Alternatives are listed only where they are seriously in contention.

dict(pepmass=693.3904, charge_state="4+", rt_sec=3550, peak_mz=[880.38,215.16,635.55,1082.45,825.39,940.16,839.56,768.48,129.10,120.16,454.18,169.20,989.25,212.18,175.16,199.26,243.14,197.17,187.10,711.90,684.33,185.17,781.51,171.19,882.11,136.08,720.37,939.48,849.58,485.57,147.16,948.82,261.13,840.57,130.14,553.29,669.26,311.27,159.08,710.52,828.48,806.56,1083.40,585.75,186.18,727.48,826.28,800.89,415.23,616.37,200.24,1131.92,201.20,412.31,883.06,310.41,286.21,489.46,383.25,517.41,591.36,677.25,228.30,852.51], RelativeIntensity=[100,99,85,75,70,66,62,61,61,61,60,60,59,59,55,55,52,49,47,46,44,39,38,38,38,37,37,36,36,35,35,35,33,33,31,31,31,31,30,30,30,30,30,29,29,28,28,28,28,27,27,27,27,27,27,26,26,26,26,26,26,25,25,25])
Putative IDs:
1. VPTPNVSVVDLTVRLEKAATYEQIK (confidence 0.99)
PTMs: none | Chemical formula: C124H208N32O39 | Calculated monoisotopic mass: 2769.5276 Da | Error: +1.7 ppm | Matched intensity: 25% | Cleavages seen: 10 of 24 | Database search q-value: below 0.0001 | Taxon: Escherichia coli | Precursor neutral mass: 2769.532 Da
Labelled peaks:
129.10: y1-H2O
136.08: immonium Y
147.16: y1
169.20: a2
197.17: b2
517.41: y4
677.25: b7-H2O
781.51: y6
825.39: y14++ or y22+++
852.51: y7
882.11: y15++
939.48: y16++
989.25: y17++
1082.45: y19++
1131.92: y20++

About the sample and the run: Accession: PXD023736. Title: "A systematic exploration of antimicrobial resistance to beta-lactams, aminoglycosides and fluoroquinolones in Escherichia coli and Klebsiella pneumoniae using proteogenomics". The sample was taken from Escherichia coli. The sample: material: cell pellet; medium: Mueller-Hinton II broth; time: overnight culture. Digest: trypsin. Mass spectrometer: Orbitrap Fusion Lumos. Fragmentation method: HCD. Fragments were measured at unit resolution, so match them within 0.5 m/z.